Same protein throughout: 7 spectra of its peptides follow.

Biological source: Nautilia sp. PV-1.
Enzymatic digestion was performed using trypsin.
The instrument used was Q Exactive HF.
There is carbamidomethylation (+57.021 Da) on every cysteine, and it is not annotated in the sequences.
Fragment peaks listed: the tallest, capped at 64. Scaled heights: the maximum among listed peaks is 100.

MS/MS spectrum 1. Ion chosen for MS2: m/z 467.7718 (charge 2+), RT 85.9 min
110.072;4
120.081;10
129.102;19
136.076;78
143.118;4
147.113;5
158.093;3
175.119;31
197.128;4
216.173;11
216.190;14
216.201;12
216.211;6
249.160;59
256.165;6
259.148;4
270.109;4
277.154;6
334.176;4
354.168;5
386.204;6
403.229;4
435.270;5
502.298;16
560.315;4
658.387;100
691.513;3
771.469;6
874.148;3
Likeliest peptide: YIGVVLDR (prob. 99%)
Fragment matches:
136.08 → Y immonium
158.09 → y1-NH3
175.12 → y1
249.16 → a2
256.17 → int. GVV
277.15 → b2
334.18 → b3
386.20 → y3-NH3
403.23 → y3
502.30 → y4
658.39 → y6
771.47 → y7

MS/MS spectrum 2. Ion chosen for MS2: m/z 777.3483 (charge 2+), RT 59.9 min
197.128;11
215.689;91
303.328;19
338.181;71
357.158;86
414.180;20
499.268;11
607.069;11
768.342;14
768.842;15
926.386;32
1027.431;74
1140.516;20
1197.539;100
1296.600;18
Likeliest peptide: CPVGITTQDEDYR (prob. 99%)
Fragment matches:
197.13 → int. PV
338.18 → y2
357.16 → b3
414.18 → b4
768.34 → prec-H2O 2+
768.84 → prec-NH3 2+
926.39 → y7
1027.43 → y8
1140.52 → y9
1197.54 → y10
1296.60 → y11

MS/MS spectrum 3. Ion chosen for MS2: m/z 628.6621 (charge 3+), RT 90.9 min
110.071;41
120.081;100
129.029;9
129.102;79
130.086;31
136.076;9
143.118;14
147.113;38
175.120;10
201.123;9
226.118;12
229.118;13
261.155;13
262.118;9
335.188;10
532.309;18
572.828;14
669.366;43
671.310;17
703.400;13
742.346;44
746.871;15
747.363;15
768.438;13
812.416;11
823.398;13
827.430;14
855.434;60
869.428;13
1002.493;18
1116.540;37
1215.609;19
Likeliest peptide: GLNRDDALFNVHSALNK (prob. 99%)
Fragment matches:
110.07 → H immonium
120.08 → F immonium
129.10 → y1-H2O
130.09 → y1-NH3
143.12 → a2
147.11 → y1
261.16 → y2
262.12 → int. FN
335.19 → y6 2+
532.31 → y5
669.37 → y6
671.31 → b6
742.35 → b7
746.87 → b14-H2O 2+
747.36 → b14-NH3 2+
768.44 → y7
812.42 → b15 2+
855.43 → b8
869.43 → b16 2+
1002.49 → b9
1116.54 → b10
1215.61 → b11

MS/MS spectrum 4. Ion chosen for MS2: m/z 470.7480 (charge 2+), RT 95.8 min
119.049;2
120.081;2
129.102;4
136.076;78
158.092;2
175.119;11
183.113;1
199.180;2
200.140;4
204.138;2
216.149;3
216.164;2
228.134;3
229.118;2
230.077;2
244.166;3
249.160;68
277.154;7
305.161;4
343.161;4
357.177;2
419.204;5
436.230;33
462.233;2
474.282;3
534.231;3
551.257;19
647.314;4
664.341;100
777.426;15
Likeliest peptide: YILDNFR (prob. 99%)
Fragment matches:
120.08 → F immonium
136.08 → Y immonium
158.09 → y1-NH3
175.12 → y1
229.12 → int. LD
230.08 → int. DN
249.16 → a2
277.15 → b2
305.16 → y2-NH3
343.16 → int. LDN
419.20 → y3-NH3
436.23 → y3
462.23 → prec-NH3 2+
534.23 → y4-NH3
551.26 → y4
647.31 → y5-NH3
664.34 → y5
777.43 → y6

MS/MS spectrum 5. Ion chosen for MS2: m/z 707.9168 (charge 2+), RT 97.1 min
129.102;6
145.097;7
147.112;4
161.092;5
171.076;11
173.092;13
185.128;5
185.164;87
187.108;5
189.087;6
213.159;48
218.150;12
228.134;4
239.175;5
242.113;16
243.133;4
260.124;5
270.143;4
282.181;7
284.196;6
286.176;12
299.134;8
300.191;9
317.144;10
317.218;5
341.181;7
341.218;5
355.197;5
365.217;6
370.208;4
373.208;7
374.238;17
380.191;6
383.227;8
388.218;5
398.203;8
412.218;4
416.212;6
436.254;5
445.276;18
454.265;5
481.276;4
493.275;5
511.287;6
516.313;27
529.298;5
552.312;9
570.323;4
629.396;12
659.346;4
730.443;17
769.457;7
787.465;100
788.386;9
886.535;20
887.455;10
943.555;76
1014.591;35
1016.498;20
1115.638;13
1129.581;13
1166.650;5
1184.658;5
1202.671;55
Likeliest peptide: LVSTAGVGTIAAGVAK (prob. 99%)
Fragment matches:
129.10 → y1-H2O
145.10 → int. TA-CO
147.11 → y1
161.09 → int. ST-CO
171.08 → int. ST-H2O
173.09 → int. TA
185.13 → int. IA
185.16 → a2
187.11 → int. VS
189.09 → int. ST
213.16 → b2
218.15 → y2
228.13 → int. AGV
242.11 → int. STA-H2O
260.12 → int. STA
282.18 → b3-H2O
286.18 → int. TIA
300.19 → b3
317.14 → int. STAG
317.22 → y3
374.24 → y4
383.23 → b4-H2O
445.28 → y5
454.27 → b5-H2O
511.29 → b6-H2O
516.31 → y6
529.30 → b6
629.40 → y7
730.44 → y8
769.46 → y9-H2O
787.47 → y9
886.54 → y10
943.56 → y11
1014.59 → y12
1115.64 → y13
1184.66 → y14-H2O
1202.67 → y14

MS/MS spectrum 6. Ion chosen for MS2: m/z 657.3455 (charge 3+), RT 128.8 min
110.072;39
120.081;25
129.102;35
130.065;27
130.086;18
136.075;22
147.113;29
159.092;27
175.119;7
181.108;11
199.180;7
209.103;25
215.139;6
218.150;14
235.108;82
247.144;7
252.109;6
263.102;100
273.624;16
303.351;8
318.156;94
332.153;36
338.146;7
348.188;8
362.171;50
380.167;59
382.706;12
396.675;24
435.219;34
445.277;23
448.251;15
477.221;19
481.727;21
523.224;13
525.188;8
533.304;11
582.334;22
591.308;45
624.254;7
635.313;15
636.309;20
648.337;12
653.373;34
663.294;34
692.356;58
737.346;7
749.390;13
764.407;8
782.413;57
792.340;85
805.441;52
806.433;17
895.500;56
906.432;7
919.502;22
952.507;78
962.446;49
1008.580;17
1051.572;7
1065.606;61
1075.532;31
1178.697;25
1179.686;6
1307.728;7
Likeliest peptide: HAGNPWEIGLIEAHNALK (prob. 99%)
Fragment matches:
110.07 → H immonium
129.10 → y1-H2O
130.09 → y1-NH3
147.11 → y1
159.09 → W immonium
181.11 → a2
209.10 → b2
252.11 → int. HN
332.15 → b6 2+
338.15 → int. EAH
380.17 → b4
382.71 → y7-H2O 2+
396.68 → b7 2+
445.28 → y4
448.25 → y8 2+
477.22 → b5
481.73 → b9 2+
533.30 → y10 2+
582.33 → y5
653.37 → y6
663.29 → b6
764.41 → y7-H2O
782.41 → y7
792.34 → b7
895.50 → y8
962.45 → b9
1008.58 → y9
1065.61 → y10
1075.53 → b10
1178.70 → y11
1307.73 → y12

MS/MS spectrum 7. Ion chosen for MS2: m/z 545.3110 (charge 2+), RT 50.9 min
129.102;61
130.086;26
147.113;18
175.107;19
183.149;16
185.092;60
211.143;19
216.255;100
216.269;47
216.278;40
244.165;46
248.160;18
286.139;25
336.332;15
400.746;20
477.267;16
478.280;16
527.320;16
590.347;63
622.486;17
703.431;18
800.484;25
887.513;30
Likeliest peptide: TTSPILTQTK (prob. 99%)
Fragment matches:
129.10 → y1-H2O
130.09 → y1-NH3
147.11 → y1
175.11 → a2
183.15 → int. PI-CO
185.09 → b2-H2O
211.14 → int. PI
248.16 → y2
286.14 → int. TSP
400.75 → y7 2+
477.27 → y4
590.35 → y5
703.43 → y6
800.48 → y7
887.51 → y8

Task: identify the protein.
glutamate synthase (NADPH) (NAMH_1569, B9L6G9, Nautilia profundicola).

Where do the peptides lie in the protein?
YIGVVLDR (341-348), TTSPILTQTK (546-555), GLNRDDALFNVHSALNK (688-704), LVSTAGVGTIAAGVAK (995-1010), HAGNPWEIGLIEAHNALK (1035-1052), CPVGITTQDEDYR (1108-1120), YILDNFR (1428-1434).

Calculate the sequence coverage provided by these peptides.
Sequence coverage is 6% (89 of 1458 residues).